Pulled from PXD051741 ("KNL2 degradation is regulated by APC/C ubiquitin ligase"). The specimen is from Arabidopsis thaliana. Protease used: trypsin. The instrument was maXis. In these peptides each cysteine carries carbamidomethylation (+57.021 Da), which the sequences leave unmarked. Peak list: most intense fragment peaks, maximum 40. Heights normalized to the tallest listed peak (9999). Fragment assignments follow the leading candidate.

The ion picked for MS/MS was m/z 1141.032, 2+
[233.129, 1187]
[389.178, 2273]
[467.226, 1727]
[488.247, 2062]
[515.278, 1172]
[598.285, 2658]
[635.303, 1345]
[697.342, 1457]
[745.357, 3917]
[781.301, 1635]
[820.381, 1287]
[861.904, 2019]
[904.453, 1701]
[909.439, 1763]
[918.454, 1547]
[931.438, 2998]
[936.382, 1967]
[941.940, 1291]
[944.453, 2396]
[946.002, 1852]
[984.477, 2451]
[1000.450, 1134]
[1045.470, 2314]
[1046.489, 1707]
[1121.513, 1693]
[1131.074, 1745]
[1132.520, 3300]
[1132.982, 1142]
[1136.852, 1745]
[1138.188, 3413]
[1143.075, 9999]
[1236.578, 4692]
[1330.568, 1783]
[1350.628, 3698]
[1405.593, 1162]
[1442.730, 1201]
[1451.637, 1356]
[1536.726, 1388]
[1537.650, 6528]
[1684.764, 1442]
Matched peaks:
y3: 467.226
b5: 598.285
b6: 745.357
y7: 909.439
b7: 931.438
b8: 1045.470
y9-H2O: 1121.513
prec-NH3 2+: 1132.520
y10: 1236.578
y11: 1350.628
y12: 1536.726
Interpretation: TGYLYFWNPETNVTQYER
How sure: fairly high
Modified residues: none
Molecular formula: C106H145N25O32
Calculated mass: 2280.0487 Da
Explained intensity: 33%
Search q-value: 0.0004
Order not shown by the fragments: T1-Y5, P9-T11, N12-Q15, Y16-R18